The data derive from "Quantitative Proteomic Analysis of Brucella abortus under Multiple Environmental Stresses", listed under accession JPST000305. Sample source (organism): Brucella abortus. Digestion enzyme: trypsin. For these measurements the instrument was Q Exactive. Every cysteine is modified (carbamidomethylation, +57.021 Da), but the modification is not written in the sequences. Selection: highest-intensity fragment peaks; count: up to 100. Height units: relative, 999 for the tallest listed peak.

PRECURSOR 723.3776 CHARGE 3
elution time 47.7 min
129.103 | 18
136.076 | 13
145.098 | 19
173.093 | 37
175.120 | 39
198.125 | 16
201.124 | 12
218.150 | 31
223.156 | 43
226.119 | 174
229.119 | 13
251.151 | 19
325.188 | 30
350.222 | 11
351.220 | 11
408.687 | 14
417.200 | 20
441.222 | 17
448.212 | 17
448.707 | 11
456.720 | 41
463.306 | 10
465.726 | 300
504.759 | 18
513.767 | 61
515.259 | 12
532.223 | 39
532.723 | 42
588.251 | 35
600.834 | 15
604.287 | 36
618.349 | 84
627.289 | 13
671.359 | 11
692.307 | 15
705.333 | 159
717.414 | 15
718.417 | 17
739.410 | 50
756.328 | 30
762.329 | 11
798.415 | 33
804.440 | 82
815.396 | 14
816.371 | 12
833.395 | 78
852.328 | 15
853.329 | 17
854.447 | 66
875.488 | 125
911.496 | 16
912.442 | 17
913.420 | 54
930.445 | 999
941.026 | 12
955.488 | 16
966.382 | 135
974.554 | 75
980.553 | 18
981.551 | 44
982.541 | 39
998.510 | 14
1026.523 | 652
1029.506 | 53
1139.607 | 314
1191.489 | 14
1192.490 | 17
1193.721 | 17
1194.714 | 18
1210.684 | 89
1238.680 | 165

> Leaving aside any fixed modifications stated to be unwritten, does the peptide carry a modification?
None to report.

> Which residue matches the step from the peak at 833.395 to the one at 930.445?
A gap of 97.050 fits proline (P), residue mass 97.053.

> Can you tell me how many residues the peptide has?
19 residues long.

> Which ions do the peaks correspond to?
Y immonium (136.08) | a2 (145.10) | b2 (173.09) | y1 (175.12) | int(PQ-CO) (198.13) | int(LD-CO) (201.12) | int(PQ) (226.12) | int(LD) (229.12) | int(VPQ) (325.19) | y6-NH3++ (408.69) | y6++ (417.20) | y3 (441.22) | y7-H2O++ (456.72) | y7++ (465.73) | b10-H2O++ (504.76) | b10++ (513.77) | y8++ (515.26) | y4 (604.29) | int(PQTYH) (627.29) | y5 (705.33) | int(PQTYHE) (756.33) | b8 (798.42) | y6-NH3 (816.37) | y6 (833.40) | b9 (911.50) | y7-H2O (912.44) | y7-NH3 (913.42) | y7 (930.45) | y17++ (998.51) | b10 (1026.52) | y8 (1029.51) | b11 (1139.61) | a12 (1210.68) | b12 (1238.68)

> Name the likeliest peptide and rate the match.
1) ATDGSRPILDIVPQTYHER: 99%
Probably co-isolated: IPGCTYCNPQVASVGLTEAK (3+), giving y2 (218.15) | y6 (618.35) | b6 (692.31) | y7 (717.41) | y9 (875.49) | b8 (966.38) | y10 (974.55) | b10 (1191.49)